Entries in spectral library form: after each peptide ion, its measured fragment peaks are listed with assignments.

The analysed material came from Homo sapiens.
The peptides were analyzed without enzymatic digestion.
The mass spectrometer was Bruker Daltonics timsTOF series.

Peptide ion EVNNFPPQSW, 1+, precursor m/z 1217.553
323.162 3
410.196 4 = internal PPQS
429.225 1
439.178 2
457.199 2 = b4
470.234 1 = internal FPPQ
488.010 1
517.230 4 = y4
542.224 1
550.240 1
558.257 2
576.273 1 = a5
586.261 2 = b5-18
596.258 4
597.269 1 = y5-17
604.270 8 = b5
614.289 100 = y5
638.259 1
653.038 1
656.293 1
673.317 2 = a6
684.282 3 = b6-17
700.341 1
701.315 3 = b6
739.326 3
747.264 1
761.358 6 = y6
778.319 3
780.354 1 = b7-18
785.354 1
798.376 2 = b7
813.448 1
867.470 1
873.366 2
878.416 1
890.394 2
898.422 2 = a8
902.393 3
909.431 2
920.399 14
926.432 4 = b8
928.426 2
978.424 2
989.432 2 = y8
996.436 3 = b9-17
1001.586 1
1013.455 8 = b9
1138.426 4
1182.516 2
1200.526 6 = precursor-17
1219.489 11
Certainty: confident

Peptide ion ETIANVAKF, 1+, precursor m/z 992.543
285.163 15
294.171 15 = y2
314.172 17
319.253 10
326.157 15
355.227 11
366.216 15
371.152 20
397.207 34 = b4-18
415.211 18 = b4
441.222 14
444.202 15
464.274 27 = y4
466.223 18
467.232 42
470.266 13
474.224 20
490.297 18
497.199 16
502.251 54
511.248 34 = b5-18
512.225 20 = b5-17
529.259 60 = b5
543.271 12
558.285 12
567.286 11
570.260 30
578.321 28 = y5
586.274 12
592.329 13
600.325 13 = a6
602.282 23
604.314 23
610.314 38 = b6-18
611.306 81 = b6-17
615.271 10
616.274 22
628.324 100 = b6
631.296 14
633.287 45
649.360 23 = y6
654.336 12
664.321 19
672.305 13
681.356 25 = b7-18
683.347 17
687.339 26
698.344 13
699.360 25 = b7
700.291 30
705.342 11
715.350 21
733.367 12
743.299 12
747.337 11
750.377 13
762.444 32 = y7
827.457 40 = b8
830.439 15
837.384 12
845.443 21
863.467 12 = y8
949.487 13
974.539 78 = precursor-18
Certainty: confident